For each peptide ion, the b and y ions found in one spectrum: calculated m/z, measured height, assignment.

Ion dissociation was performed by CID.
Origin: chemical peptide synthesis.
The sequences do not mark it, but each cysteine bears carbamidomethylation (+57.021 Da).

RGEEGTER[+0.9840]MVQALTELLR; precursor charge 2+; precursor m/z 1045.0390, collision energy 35
pico m/z 343.17, int. 2100 = b3
pico m/z 401.29, int. 2300 = y3
pico m/z 472.22, int. 4900 = b4
pico m/z 529.24, int. 500 = b5
pico m/z 530.33, int. 800 = y4
pico m/z 573.76, int. 300 = b10^2
pico m/z 587.34, int. 100 = y10^2
pico m/z 631.38, int. 300 = y5
pico m/z 665.88, int. 300 = y11^2
pico m/z 729.85, int. 200 = b13^2
pico m/z 744.46, int. 900 = y6
pico m/z 759.33, int. 8901 = b7
pico m/z 815.50, int. 1400 = y7
pico m/z 873.96, int. 9199 = y15^2
pico m/z 916.41, int. 800 = b8
pico m/z 943.56, int. 1200 = y8
pico m/z 957.98, int. 300 = b17^2
pico m/z 966.99, int. 400 = y17^2
pico m/z 1146.52, int. 1000 = b10
pico m/z 1173.67, int. 10000 = y10
pico m/z 1274.58, int. 1000 = b11
pico m/z 1330.75, int. 2500 = y11
pico m/z 1345.62, int. 400 = b12
pico m/z 1458.70, int. 700 = b13
pico m/z 1459.79, int. 300 = y12
pico m/z 1559.75, int. 300 = b14
pico m/z 1560.84, int. 300 = y13
pico m/z 1617.86, int. 2500 = y14
pico m/z 1688.79, int. 2200 = b15
pico m/z 1746.91, int. 1000 = y15
pico m/z 1801.87, int. 100 = b16
pico m/z 1914.96, int. 1500 = b17
pico m/z 1932.97, int. 400 = y17

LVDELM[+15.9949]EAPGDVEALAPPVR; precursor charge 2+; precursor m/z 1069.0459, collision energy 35
pico m/z 371.24, int. 100 = y3
pico m/z 468.29, int. 6299 = y4
pico m/z 539.33, int. 2500 = y5
pico m/z 570.31, int. 100 = b5
pico m/z 652.41, int. 600 = y6
pico m/z 717.35, int. 200 = b6
pico m/z 723.45, int. 900 = y7
pico m/z 784.39, int. 200 = y15^2
pico m/z 846.39, int. 600 = b7
pico m/z 852.49, int. 800 = y8
pico m/z 917.43, int. 3601 = b8
pico m/z 951.56, int. 600 = y9
pico m/z 1014.48, int. 100 = b9
pico m/z 1123.61, int. 200 = y11
pico m/z 1186.53, int. 200 = b11
pico m/z 1220.66, int. 10000 = y12
pico m/z 1285.60, int. 400 = b12
pico m/z 1291.70, int. 1801 = y13
pico m/z 1414.64, int. 400 = b13
pico m/z 1420.74, int. 600 = y14
pico m/z 1485.68, int. 300 = b14
pico m/z 1567.78, int. 500 = y15
pico m/z 1598.76, int. 1600 = b15
pico m/z 1669.80, int. 4299 = b16

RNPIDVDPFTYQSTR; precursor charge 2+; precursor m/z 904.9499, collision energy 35
pico m/z 596.32, int. 3000 = b5
pico m/z 695.38, int. 200 = b6
pico m/z 810.41, int. 7998 = b7
pico m/z 999.49, int. 10000 = y8
pico m/z 1114.52, int. 200 = y9
pico m/z 1213.58, int. 2100 = y10
pico m/z 1538.75, int. 300 = y13
pico m/z 1652.79, int. 200 = y14

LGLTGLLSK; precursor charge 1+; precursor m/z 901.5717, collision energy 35
pico m/z 284.20, int. 857 = b3
pico m/z 347.23, int. 3286 = y3
pico m/z 385.24, int. 1285 = b4
pico m/z 442.27, int. 3428 = b5
pico m/z 460.31, int. 1428 = y4
pico m/z 517.33, int. 4429 = y5
pico m/z 555.35, int. 10000 = b6
pico m/z 618.38, int. 6143 = y6
pico m/z 668.43, int. 6431 = b7
pico m/z 731.47, int. 3572 = y7
pico m/z 755.47, int. 2856 = b8
pico m/z 788.49, int. 1714 = y8

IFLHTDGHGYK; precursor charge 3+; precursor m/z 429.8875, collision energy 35
pico m/z 147.11, int. 200 = y1
pico m/z 252.63, int. 200 = y4^2
pico m/z 261.16, int. 2000 = b2
pico m/z 281.14, int. 2300 = y5^2
pico m/z 367.20, int. 500 = y3
pico m/z 374.24, int. 100 = b3
pico m/z 389.18, int. 700 = y7^2
pico m/z 392.70, int. 600 = b7^2
pico m/z 457.71, int. 2000 = y8^2
pico m/z 461.23, int. 300 = b8^2
pico m/z 489.74, int. 200 = b9^2
pico m/z 511.30, int. 300 = b4
pico m/z 514.25, int. 10000 = y9^2
pico m/z 561.28, int. 200 = y5
pico m/z 571.27, int. 400 = b10^2
pico m/z 587.79, int. 8999 = y10^2
pico m/z 676.30, int. 200 = y6
pico m/z 727.38, int. 800 = b6
pico m/z 777.35, int. 600 = y7
pico m/z 784.40, int. 100 = b7

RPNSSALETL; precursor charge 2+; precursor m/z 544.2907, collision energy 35
pico m/z 233.15, int. 1899 = y2
pico m/z 254.16, int. 400 = b2
pico m/z 362.19, int. 300 = y3
pico m/z 363.70, int. 100 = b7^2
pico m/z 428.22, int. 900 = b8^2
pico m/z 455.24, int. 300 = b4
pico m/z 475.28, int. 200 = y4
pico m/z 478.74, int. 10000 = b9^2
pico m/z 613.31, int. 600 = b6
pico m/z 726.39, int. 1700 = b7
pico m/z 834.42, int. 300 = y8
pico m/z 855.43, int. 4299 = b8
pico m/z 956.48, int. 1000 = b9

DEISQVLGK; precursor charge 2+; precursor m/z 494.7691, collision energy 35
pico m/z 147.11, int. 200 = y1
pico m/z 204.13, int. 2800 = y2
pico m/z 245.08, int. 5801 = b2
pico m/z 317.22, int. 1300 = y3
pico m/z 358.16, int. 2800 = b3
pico m/z 372.73, int. 900 = y7^2
pico m/z 416.29, int. 800 = y4
pico m/z 437.26, int. 200 = y8^2
pico m/z 445.19, int. 700 = b4
pico m/z 544.35, int. 1000 = y5
pico m/z 573.25, int. 300 = b5
pico m/z 631.38, int. 10000 = y6
pico m/z 672.32, int. 1100 = b6
pico m/z 744.46, int. 9502 = y7
pico m/z 785.40, int. 4199 = b7
pico m/z 842.43, int. 700 = b8

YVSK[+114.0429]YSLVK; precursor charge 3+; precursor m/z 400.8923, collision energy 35
pico m/z 147.11, int. 300 = y1
pico m/z 246.18, int. 400 = y2
pico m/z 263.14, int. 2000 = b2
pico m/z 296.66, int. 500 = b4^2
pico m/z 350.17, int. 100 = b3
pico m/z 359.27, int. 500 = y3
pico m/z 378.19, int. 400 = b5^2
pico m/z 421.71, int. 200 = b6^2
pico m/z 426.25, int. 300 = y6^2
pico m/z 446.30, int. 1200 = y4
pico m/z 469.77, int. 10000 = y7^2
pico m/z 478.25, int. 200 = b7^2
pico m/z 519.30, int. 900 = y8^2
pico m/z 527.78, int. 100 = b8^2
pico m/z 609.36, int. 800 = y5

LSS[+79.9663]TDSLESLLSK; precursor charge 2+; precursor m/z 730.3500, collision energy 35
pico m/z 234.14, int. 2400 = y2
pico m/z 338.70, int. 100 = y6^2
pico m/z 347.23, int. 4299 = y3
pico m/z 368.12, int. 1100 = b3
pico m/z 395.24, int. 300 = y7^2
pico m/z 460.31, int. 2400 = y4
pico m/z 469.17, int. 800 = b4
pico m/z 496.27, int. 400 = y9^2
pico m/z 546.79, int. 400 = y10^2
pico m/z 547.34, int. 9102 = y5
pico m/z 584.20, int. 3201 = b5
pico m/z 630.29, int. 1500 = y11^2
pico m/z 671.23, int. 900 = b6
pico m/z 673.81, int. 4900 = y12^2
pico m/z 676.39, int. 10000 = y6
pico m/z 784.31, int. 600 = b7
pico m/z 789.47, int. 3301 = y7
pico m/z 876.50, int. 6401 = y8
pico m/z 913.36, int. 1100 = b8
pico m/z 991.53, int. 3999 = y9
pico m/z 1000.39, int. 300 = b9
pico m/z 1092.58, int. 2300 = y10
pico m/z 1113.47, int. 700 = b10
pico m/z 1226.56, int. 1200 = b11
pico m/z 1259.58, int. 2700 = y11
pico m/z 1313.59, int. 900 = b12
pico m/z 1346.61, int. 400 = y12

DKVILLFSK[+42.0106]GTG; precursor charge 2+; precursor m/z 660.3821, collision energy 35
pico m/z 234.11, int. 100 = y3
pico m/z 244.13, int. 100 = b2
pico m/z 343.20, int. 300 = b3
pico m/z 404.21, int. 400 = y4
pico m/z 456.28, int. 2300 = b4
pico m/z 491.25, int. 5000 = y5
pico m/z 569.37, int. 3201 = b5
pico m/z 622.87, int. 1300 = b11^2
pico m/z 638.31, int. 9302 = y6
pico m/z 682.45, int. 10000 = b6
pico m/z 751.40, int. 3201 = y7
pico m/z 829.52, int. 7598 = b7
pico m/z 864.48, int. 3101 = y8
pico m/z 916.55, int. 500 = b8
pico m/z 977.57, int. 600 = y9
pico m/z 1076.64, int. 300 = y10
pico m/z 1086.66, int. 800 = b9
pico m/z 1143.68, int. 300 = b10

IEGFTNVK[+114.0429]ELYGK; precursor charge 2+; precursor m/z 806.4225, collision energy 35
pico m/z 243.13, int. 600 = b2
pico m/z 300.16, int. 800 = b3
pico m/z 367.20, int. 2500 = y3
pico m/z 447.22, int. 600 = b4
pico m/z 480.28, int. 2300 = y4
pico m/z 502.26, int. 900 = b8^2
pico m/z 532.79, int. 300 = y8^2
pico m/z 548.27, int. 300 = b5
pico m/z 566.79, int. 100 = b9^2
pico m/z 583.31, int. 1000 = y9^2
pico m/z 609.32, int. 3999 = y5
pico m/z 623.33, int. 200 = b10^2
pico m/z 656.85, int. 1400 = y10^2
pico m/z 662.31, int. 700 = b6
pico m/z 685.36, int. 10000 = y11^2
pico m/z 704.86, int. 400 = b11^2
pico m/z 733.37, int. 1000 = b12^2
pico m/z 749.88, int. 3401 = y12^2
pico m/z 761.38, int. 2900 = b7
pico m/z 851.46, int. 6802 = y6
pico m/z 950.53, int. 2300 = y7
pico m/z 1003.52, int. 2300 = b8
pico m/z 1064.57, int. 4500 = y8
pico m/z 1132.56, int. 1000 = b9
pico m/z 1165.62, int. 6099 = y9
pico m/z 1245.65, int. 1899 = b10
pico m/z 1312.69, int. 700 = y10
pico m/z 1369.71, int. 2900 = y11
pico m/z 1408.71, int. 2700 = b11
pico m/z 1465.73, int. 600 = b12

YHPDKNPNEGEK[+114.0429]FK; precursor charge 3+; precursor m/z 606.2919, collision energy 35
pico m/z 301.13, int. 2000 = b2
pico m/z 531.76, int. 100 = y8^2
pico m/z 548.25, int. 100 = b9^2
pico m/z 652.83, int. 300 = y10^2
pico m/z 722.38, int. 200 = y5
pico m/z 758.87, int. 10000 = y12^2
pico m/z 1062.52, int. 200 = y8
pico m/z 1176.56, int. 100 = y9